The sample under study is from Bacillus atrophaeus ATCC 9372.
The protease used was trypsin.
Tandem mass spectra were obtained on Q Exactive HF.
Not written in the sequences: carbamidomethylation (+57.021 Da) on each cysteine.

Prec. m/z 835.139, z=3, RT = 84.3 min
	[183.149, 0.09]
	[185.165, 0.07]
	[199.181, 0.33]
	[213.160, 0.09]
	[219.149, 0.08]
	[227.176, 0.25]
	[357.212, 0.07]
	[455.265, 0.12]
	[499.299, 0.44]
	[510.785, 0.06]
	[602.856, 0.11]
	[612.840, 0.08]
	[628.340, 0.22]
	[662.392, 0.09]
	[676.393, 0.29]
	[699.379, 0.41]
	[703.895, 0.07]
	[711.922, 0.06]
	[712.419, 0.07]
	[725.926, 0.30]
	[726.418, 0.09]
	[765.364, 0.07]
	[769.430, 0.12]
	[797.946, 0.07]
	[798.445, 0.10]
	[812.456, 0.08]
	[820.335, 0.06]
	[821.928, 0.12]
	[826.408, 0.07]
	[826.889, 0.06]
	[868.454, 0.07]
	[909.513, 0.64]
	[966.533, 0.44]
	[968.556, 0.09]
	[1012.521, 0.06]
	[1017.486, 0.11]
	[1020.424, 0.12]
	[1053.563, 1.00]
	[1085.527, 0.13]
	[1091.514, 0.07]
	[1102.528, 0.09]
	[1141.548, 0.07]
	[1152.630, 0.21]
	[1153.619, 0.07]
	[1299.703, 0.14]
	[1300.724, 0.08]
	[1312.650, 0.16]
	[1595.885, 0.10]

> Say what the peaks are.
499.299: y4; 628.340: y5; 699.379: y6; 812.456: y7; 909.513: y8; 455.265: y8++; 966.533: y9; 1053.563: y10; 1152.630: y11; 1299.703: y12; 227.176: b2; 510.785: b9++; 602.856: b11++; 676.393: b12++; 725.926: b13++; 769.430: b14++; 797.946: b15++; 199.181: a2; 357.212: internal IDK; 798.445: b15++ isotope

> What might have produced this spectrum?
* LLIDKGHKDIAFVSGPLAEPINR	0.99

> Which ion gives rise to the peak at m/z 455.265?
m/z 455.265 = y8++; the last 8 residues (PLAEPINR), charge 2+.

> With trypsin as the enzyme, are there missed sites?
The number of missed sites is 2: after K5 and K8.

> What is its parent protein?
Catabolite control protein A (BATR1942_12680, A0ABM5M003), residues 172 to 194.

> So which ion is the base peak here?
At m/z 1053.563 the ion is y10, which denotes the last 10 residues (SGPLAEPINR), charge 1+.